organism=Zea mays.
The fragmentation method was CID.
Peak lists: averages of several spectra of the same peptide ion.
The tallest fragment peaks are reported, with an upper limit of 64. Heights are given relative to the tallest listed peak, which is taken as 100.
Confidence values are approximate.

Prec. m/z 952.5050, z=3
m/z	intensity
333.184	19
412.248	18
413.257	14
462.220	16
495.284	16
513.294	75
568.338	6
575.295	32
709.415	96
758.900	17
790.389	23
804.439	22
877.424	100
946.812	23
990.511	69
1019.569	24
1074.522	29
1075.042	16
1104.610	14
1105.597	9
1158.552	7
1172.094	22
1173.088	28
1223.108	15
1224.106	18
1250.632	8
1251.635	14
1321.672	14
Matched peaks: y3 +SAR at 333.184; y4 +E at 462.220; y5 +L at 575.295; y7 +NT at 790.389; y8 +S at 877.424; y9 +L at 990.511; y11 +M[+15.9949]L at 1250.632; y12 +A at 1321.672; y23++ at 1172.094; b5 at 412.248; b6 +T at 513.294; b8 +PV at 709.415; b12 at 1019.569; b6-H2O at 495.284; precursor-NH3+++ at 946.812
Assignment: VAGAITPVPGGVGPM[+15.9949]TIAM[+15.9949]LLSNTLESAR [probable, 90%]
Modified residues: oxidation on M15 and oxidation on M19 | Molecular formula: C123H211N33O40S2 | Explained intensity: 73% | Cleavages seen: 12 of 28 | Order taken from the database: V1-I5, P7-V8, P9-V12, G13-I17, M19-L20, N23-T24, S27-R29